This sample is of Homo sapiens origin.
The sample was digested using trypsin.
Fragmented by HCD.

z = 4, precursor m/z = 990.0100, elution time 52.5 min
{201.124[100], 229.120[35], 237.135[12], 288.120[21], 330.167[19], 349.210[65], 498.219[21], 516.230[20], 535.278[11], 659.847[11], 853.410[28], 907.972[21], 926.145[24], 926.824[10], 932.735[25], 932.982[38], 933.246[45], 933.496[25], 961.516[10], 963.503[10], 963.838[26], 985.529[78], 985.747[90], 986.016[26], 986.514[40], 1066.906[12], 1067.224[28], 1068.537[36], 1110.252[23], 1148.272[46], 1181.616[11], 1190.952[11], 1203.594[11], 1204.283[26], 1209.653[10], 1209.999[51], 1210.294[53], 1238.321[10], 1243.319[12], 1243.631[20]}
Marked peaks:
| m/z | ion |
|---|---|
| 201.124 | a(2) |
| 229.120 | b(2) |
| 288.120 | internal TGE |
| 330.167 | b(3) |
| 349.210 | y(3) |
| 498.219 | b(5)-H2O |
| 516.230 | b(5) |
| 535.278 | y(5) |
| 659.847 | y(12)++ |
| 853.410 | y(8) |
| 932.735 | y(33)++++ |
| 932.982 | y(33)++++ iso1 |
| 963.503 | b(25)+++ |
| 963.838 | b(25)+++ iso1 |
| 1066.906 | y(28)+++ |
| 1068.537 | y(10) |
| 1181.616 | y(11) |
| 1203.594 | b(11)-H2O |
| 1209.653 | y(32)+++ |
| 1243.319 | y(33)+++ |
Peptide candidates:
1) DLTGELEYATKISRFSNVYHLSIHISKNFGADTTK isolated at M+1 (favoured)
2) DLTGELEYATKISRFSN[Deamidated]VYHLSIHISKNFGADTTK (outside chance)
Either deamidation, or the instrument picked a heavier isotope.
Organism: Homo sapiens